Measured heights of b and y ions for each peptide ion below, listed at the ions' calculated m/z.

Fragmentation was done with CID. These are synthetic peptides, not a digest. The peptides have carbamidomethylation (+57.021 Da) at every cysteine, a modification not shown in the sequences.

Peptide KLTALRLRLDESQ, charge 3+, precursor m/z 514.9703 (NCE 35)
147.0764(1) y1
172.1206(1) b3++
207.6392(1) b4++
234.1084(1) y2
242.1863(1) b2
264.1812(1) b5++
342.2318(1) b6++
343.2340(1) b3
363.1510(1) y3
374.1852(1) y6++
398.7738(1) b7++
414.2711(1) b4
476.8244(1) b8++
478.1780(1) y4
527.3552(3) b5
533.3664(1) b9++
565.3198(1) y9++
590.8799(10) b10++
591.2620(10) y5
600.8384(4) y10++
651.3622(39) y11++
655.4012(2) b11++
683.4563(1) b6
698.9172(21) b12++
707.9042(100) y12++
747.3632(1) y6
796.5403(1) b7
860.4472(1) y7

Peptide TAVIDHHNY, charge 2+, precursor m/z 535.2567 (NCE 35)
173.0921(17) b2
182.0812(4) y1
272.1605(28) b3
296.1241(10) y2
319.1689(1) b6++
343.1381(2) y5++
385.2445(5) b4
387.6983(4) b7++
399.6801(6) y6++
433.1830(11) y3
444.7198(49) b8++
449.2143(100) y7++
484.7329(16) y8++
500.2715(8) b5
570.2419(21) y4
637.3304(6) b6
685.2689(36) y5
774.3893(22) b7
798.3529(59) y6
888.4323(3) b8
897.4213(22) y7
968.4584(1) y8

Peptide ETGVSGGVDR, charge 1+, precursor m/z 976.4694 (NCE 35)
387.1874(2) b4
389.2143(1) y3
446.2358(4) y4
474.2195(1) b5
503.2572(8) y5
588.2624(1) b7
590.2892(4) y6
687.3308(3) b8
689.3577(3) y7
746.3792(9) y8
802.3577(2) b9
847.4268(100) y9

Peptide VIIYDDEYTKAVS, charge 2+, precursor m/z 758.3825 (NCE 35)
213.1598(1) b2
276.1554(1) y3
326.2438(2) b3
334.6843(1) y6++
399.2056(1) y7++
404.2504(1) y4
456.7191(1) y8++
489.3072(1) b4
505.2980(2) y5
514.2325(1) y9++
595.7642(1) y10++
604.3341(1) b5
620.8084(29) b10++
652.3063(3) y11++
656.3270(100) b11++
668.3614(2) y6
705.8612(91) b12++
708.8483(1) y12++
719.3610(1) b6
797.4039(1) y7
848.4036(2) b7
912.4309(2) y8
1011.4670(3) b8
1027.4579(2) y9
1112.5146(5) b9
1190.5211(3) y10
1240.6096(7) b10
1303.6052(3) y11
1311.6467(47) b11
1410.7151(1) b12
1416.6893(1) y12

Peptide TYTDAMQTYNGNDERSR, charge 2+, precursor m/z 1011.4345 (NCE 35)
366.1660(1) b3
418.2521(5) y3
474.2181(1) y8++
481.1929(1) b4
547.2947(19) y4
552.2300(1) b5
555.7498(1) y9++
606.2736(1) y10++
662.3217(1) y5
670.3029(1) y11++
683.2705(1) b6
735.8231(4) y12++
771.3417(100) y13++
776.3646(2) y6
811.3291(2) b7
828.8552(1) y14++
833.3860(5) y7
879.3790(3) y15++
880.8627(1) b15++
912.3768(3) b8
924.3787(1) b16++
947.4290(6) y8
1075.4401(1) b9
1110.4923(1) y9
1189.4830(1) b10
1211.5399(2) y10
1246.5045(1) b11
1339.5985(1) y11
1360.5474(1) b12
1470.6390(1) y12
1475.5743(3) b13
1604.6169(1) b14
1760.7180(1) b15
1847.7501(1) b16

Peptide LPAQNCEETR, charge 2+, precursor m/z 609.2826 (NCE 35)
175.1190(1) y1
211.1441(2) b2
276.1666(11) y2
282.1812(2) b3
404.6663(1) y6++
405.2092(3) y3
410.2398(2) b4
468.6956(2) y7++
504.2142(5) y8++
524.2827(2) b5
534.2518(4) y4
552.7405(100) y9++
684.3134(1) b6
694.2825(7) y5
808.3254(18) y6
813.3560(2) b7
936.3840(9) y7
942.3986(9) b8
1007.4211(16) y8
1043.4463(1) b9
1104.4739(2) y9

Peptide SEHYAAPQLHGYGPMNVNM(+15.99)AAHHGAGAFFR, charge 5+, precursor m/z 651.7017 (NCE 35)
217.0819(1) b2
235.1315(1) y3++
259.1057(1) b4++
288.1488(1) y8+++
299.1608(1) y5++
322.1874(1) y2
330.1428(1) b6++
333.8351(1) y9+++
334.6794(2) y6++
354.1408(11) b3
357.5141(1) y10+++
363.1901(1) y7++
378.6692(1) b7++
378.8491(1) b10+++
381.1932(3) y11+++
430.2050(5) y12+++
431.7196(9) y8++
452.2107(1) b12+++
468.2193(14) y13+++
469.2558(5) y3
471.2178(3) b13+++
499.2405(5) b9++
500.2490(8) y9++
501.2421(18) y14+++
503.5688(4) b14+++
517.2042(9) b4
535.7676(15) y10++
539.2564(11) y15+++
540.2929(5) y4
547.2489(4) b15+++
567.7700(9) b10++
571.2861(36) y11++
585.2632(16) b16+++
588.2413(10) b5
596.2807(7) b11++
597.3143(14) y5
618.2860(18) b17+++
634.2946(23) y18+++
644.8038(49) y12++
656.3004(1) b18+++
659.2784(10) b6
668.3515(8) y6
677.8124(9) b12++
688.6491(4) y19+++
701.8253(67) y13++
705.3121(17) b19+++
706.3231(88) b13++
707.6562(32) y20+++
725.3729(10) y7
751.3595(33) y14++
752.6702(7) b21+++
753.3425(18) y21+++
754.8495(7) b14++
756.3311(9) b7
798.3565(3) b22+++
808.3810(25) y15++
820.3698(55) b15++
833.7234(1) y23+++
844.0428(5) b23+++
862.4318(7) y8
866.0743(13) y24+++
873.9012(9) y16++
877.3912(100) b16++
884.3897(6) b8
905.7361(1) b26+++
913.4324(4) y26+++
922.4276(1) y17++
926.9254(14) b17++
929.4152(3) b27+++
950.9383(1) y18++
967.7869(1) y27+++
978.4380(1) b28+++
983.9468(3) b18++
997.4738(4) b9
999.4908(2) y9
1027.4608(1) b29+++
1032.4700(2) y19++
1056.4873(1) y29+++
1057.4646(1) b19++
1060.9807(1) y20++
1070.5278(1) y10
1092.9832(1) b20++
1128.5017(1) b21++
1129.5101(1) y21++
1134.5327(1) b10
1141.5649(1) y11
1186.0522(1) y22++
1191.5542(1) b11
1265.5605(1) b23++
1354.6174(1) b12
1402.6433(1) y13
1411.6389(1) b13

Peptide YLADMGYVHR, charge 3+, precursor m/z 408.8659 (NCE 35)
156.5926(1) y2++
277.1547(100) b2
287.6584(3) y4++
312.1779(19) y2
316.1692(8) y5++
348.1918(7) b3
411.2463(7) y3
463.2187(11) b4
525.7393(3) b9++
531.2635(60) y9++
574.3096(16) y4
594.2592(1) b5
631.3311(18) y5
651.2807(6) b6
762.3716(4) y6
814.3440(4) b7
877.3985(1) y7
913.4124(1) b8

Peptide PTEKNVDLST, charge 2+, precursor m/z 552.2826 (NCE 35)
199.1077(2) b2
207.0975(7) y2
320.1816(2) y3
328.1503(2) b3
335.1819(1) b6++
392.6954(2) b7++
435.2086(10) y4
449.2375(18) b8++
456.2453(2) b4
492.7535(34) b9++
534.2770(100) y5
570.2882(3) b5
648.3199(1) y6
669.3566(10) b6
776.4149(2) y7
784.3835(9) b7
897.4677(31) b8
905.4575(6) y8
984.4996(5) b9
1006.5051(3) y9

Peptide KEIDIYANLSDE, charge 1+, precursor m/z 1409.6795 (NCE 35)
463.2035(2) y4
486.2558(4) b4
577.2464(3) y5
599.3399(16) b5
648.2835(2) y6
762.4033(22) b6
811.3469(8) y7
833.4404(34) b7
924.4309(12) y8
947.4833(25) b8
1039.4579(1) y9
1060.5674(83) b9
1147.5994(35) b10
1152.5419(2) y10
1262.6263(100) b11
1281.5845(2) y11

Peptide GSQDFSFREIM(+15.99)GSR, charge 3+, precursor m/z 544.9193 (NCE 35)
175.1190(1) y1
262.1510(1) y2
273.1194(2) b3
290.1496(1) y5++
319.1725(6) y3
354.6709(1) y6++
388.1463(7) b4
432.7214(10) y7++
463.2118(3) b8++
466.2079(20) y4
506.2556(25) y8++
527.7331(11) b9++
535.2147(16) b5
549.7717(7) y9++
579.2919(3) y5
584.2751(16) b10++
622.2467(3) b6
623.3058(47) y10++
657.7928(6) b11++
680.8193(100) y11++
686.3035(39) b12++
708.3345(6) y6
729.8195(2) b13++
744.8486(57) y12++
769.3151(2) b7
788.3646(1) y13++
925.4163(1) b8
1054.4589(2) b9
1167.5430(1) b10
1245.6045(1) y10

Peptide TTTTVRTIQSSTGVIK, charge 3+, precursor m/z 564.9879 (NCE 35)
180.1363(1) y3++
203.1026(6) b2
259.1708(1) y5++
260.1969(1) y2
304.1503(1) b3
330.6874(1) b6++
346.2029(2) y7++
359.2653(1) y3
381.2112(1) b7++
405.1980(1) b4
410.2322(3) y8++
416.2867(1) y4
437.7533(7) b8++
466.7742(2) y9++
501.7826(7) b9++
504.2664(2) b5
517.2980(2) y10++
517.3344(2) y5
588.8146(1) b11++
595.3486(6) y11++
604.3665(1) y6
639.3384(1) b12++
644.8828(10) y12++
660.3675(2) b6
691.3985(10) y7
695.4066(17) y13++
717.3834(2) b14++
745.9305(100) y14++
761.4152(1) b7
773.9254(3) b15++
796.4543(3) y15++
819.4570(9) y8
874.4993(2) b8
932.5411(1) y9
1002.5579(2) b9
1033.5887(1) y10
1189.6899(1) y11

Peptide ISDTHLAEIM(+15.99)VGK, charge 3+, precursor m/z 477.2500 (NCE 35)
147.1128(1) y1
201.1234(13) b2
204.1343(2) y2
225.6227(1) y4++
277.6321(1) b5++
282.1647(1) y5++
303.2027(3) y3
316.1503(1) b3
334.1741(5) b6++
346.6860(1) y6++
369.6927(4) b7++
382.2046(1) y7++
417.1980(1) b4
434.2140(4) b8++
438.7466(4) y8++
450.2381(6) y4
490.7560(1) b9++
507.2761(7) y9++
554.2569(10) b5
557.7999(34) y10++
563.3221(8) y5
564.2737(5) b10++
615.3134(100) y11++
667.3409(2) b6
692.3647(12) y6
738.3781(2) b7
763.4019(15) y7
867.4207(3) b8
876.4859(3) y8
980.5048(1) b9
1013.5448(1) y9
1114.5925(1) y10
1127.5402(1) b10

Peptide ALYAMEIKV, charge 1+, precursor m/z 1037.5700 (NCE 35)
348.1918(7) b3
359.2653(4) y3
419.2289(11) b4
488.3079(6) y4
550.2694(12) b5
619.3484(7) y5
679.3120(100) b6
690.3855(7) y6
792.3961(53) b7
853.4488(8) y7
920.4910(8) b8
966.5328(1) y8